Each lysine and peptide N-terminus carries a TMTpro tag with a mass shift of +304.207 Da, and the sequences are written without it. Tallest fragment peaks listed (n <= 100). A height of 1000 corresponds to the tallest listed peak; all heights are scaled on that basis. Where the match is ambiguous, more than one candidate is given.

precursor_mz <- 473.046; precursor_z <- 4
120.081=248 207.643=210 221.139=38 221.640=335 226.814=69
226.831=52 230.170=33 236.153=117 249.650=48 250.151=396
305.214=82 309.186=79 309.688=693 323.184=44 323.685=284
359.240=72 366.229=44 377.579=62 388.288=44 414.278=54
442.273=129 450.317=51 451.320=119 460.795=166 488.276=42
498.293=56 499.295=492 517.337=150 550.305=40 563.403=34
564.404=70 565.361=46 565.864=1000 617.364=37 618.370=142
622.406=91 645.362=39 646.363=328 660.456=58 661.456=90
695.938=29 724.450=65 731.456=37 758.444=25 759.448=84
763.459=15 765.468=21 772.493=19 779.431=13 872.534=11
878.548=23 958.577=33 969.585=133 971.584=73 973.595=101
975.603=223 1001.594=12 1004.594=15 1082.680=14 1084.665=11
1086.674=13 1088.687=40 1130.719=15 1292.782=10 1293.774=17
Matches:
  HGFLPLKEIAR | 99%
PTMs: only the fixed ones
Formula: C76[13C]14H147N19[15N]4O20
Cleavages seen: 7 of 10
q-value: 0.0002
Precursor neutral mass: 1888.155 Da
Assigned peaks: 120.08 -> Imm-F | 221.64 -> b1++ | 250.15 -> b2++ | 305.21 -> tag ion | 323.69 -> b3++ | 359.24 -> y3 | 377.58 -> y7+++ | 414.28 -> a1 | 442.27 -> b1 | 460.80 -> y5++ | 499.30 -> b2 | 517.34 -> y6++ | 565.86 -> y7++ | 618.37 -> a3 | 622.41 -> y8++ | 646.36 -> b3 | 695.94 -> y9++ | 724.45 -> y10++ | 731.46 -> a4 | 759.45 -> b4 | 772.49 -> int. PLKE | 969.59 -> b6 | 1130.72 -> y7

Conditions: Proteins were digested with trypsin. The measurements were made on Orbitrap Fusion Lumos.